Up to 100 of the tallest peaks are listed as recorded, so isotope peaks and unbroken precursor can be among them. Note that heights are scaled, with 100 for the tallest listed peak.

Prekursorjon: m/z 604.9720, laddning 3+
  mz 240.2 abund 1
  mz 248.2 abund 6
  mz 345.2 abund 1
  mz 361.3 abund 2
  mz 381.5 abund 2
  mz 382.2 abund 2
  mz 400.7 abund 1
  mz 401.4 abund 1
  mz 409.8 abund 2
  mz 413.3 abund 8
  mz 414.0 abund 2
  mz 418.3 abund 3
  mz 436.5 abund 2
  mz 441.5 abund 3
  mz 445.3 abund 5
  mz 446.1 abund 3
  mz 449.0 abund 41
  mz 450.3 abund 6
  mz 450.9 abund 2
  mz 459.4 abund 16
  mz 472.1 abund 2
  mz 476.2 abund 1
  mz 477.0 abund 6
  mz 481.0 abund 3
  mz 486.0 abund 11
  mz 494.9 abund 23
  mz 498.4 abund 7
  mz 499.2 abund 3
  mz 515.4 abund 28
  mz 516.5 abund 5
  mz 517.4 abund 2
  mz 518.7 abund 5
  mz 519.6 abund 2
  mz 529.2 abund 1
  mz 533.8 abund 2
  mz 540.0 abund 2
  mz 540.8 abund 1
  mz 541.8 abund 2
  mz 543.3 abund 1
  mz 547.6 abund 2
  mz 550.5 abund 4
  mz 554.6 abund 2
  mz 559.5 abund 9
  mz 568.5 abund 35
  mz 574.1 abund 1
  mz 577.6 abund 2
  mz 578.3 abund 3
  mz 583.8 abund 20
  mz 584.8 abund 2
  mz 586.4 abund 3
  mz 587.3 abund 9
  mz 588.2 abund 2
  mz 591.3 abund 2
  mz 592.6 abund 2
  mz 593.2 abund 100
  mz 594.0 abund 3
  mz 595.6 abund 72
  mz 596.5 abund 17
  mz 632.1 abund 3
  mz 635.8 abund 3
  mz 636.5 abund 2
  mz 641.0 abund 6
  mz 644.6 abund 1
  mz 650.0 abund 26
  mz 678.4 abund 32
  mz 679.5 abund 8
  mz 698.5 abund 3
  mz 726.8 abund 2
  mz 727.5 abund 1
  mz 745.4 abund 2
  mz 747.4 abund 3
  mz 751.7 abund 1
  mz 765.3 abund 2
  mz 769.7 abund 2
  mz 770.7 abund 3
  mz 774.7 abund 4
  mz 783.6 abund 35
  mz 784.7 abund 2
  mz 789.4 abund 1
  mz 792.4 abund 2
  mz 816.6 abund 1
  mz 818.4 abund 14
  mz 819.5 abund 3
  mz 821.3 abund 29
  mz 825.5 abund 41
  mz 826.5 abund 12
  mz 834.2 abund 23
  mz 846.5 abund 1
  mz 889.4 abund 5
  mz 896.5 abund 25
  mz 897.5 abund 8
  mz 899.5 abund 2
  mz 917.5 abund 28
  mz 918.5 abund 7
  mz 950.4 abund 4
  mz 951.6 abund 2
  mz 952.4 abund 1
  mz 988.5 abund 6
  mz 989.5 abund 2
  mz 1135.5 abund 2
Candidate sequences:
#1 ATTDKTEAVAM[Oxidation]YPGITK, very strong
Mods: oxidation on M11; Monoisotopic mass: 1811.8975 Da; Bonds covered: 11 of 16; Taxon: Bacteroides thetaiotaomicron; Observed mass: 1811.894 Da
Peak identities:
y2: 248.2
y7++: 413.3
y4: 418.3
y8++: 449.0
b9++: 459.4
b10-H2O++: 486.0
b10++: 494.9
y5: 515.4
y5 13C: 516.5
y10++: 533.8
b11-H2O++: 559.5
b11++: 568.5
b12++: 650.0
y6: 678.4
y6 13C: 679.5
b13++: 698.5
b7: 747.4
y14++: 770.7
b15++: 783.6
b8: 818.4
b8 13C: 819.5
y15++: 821.3
y7: 825.5
y7 13C: 826.5
b16++: 834.2
y8: 896.5
y8 13C: 897.5
b9: 917.5
b9 13C: 918.5
b10: 988.5
b10 13C: 989.5

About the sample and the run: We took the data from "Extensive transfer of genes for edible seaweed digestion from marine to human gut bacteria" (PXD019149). This one is from Bacteroides thetaiotaomicron. Sample details: strain: 3731. Protein cleavage by trypsin. Peptides were fragmented with CID and the spectra were recorded on LTQ Orbitrap Classic. Low-resolution MS/MS; allow 0.5 m/z on fragment masses.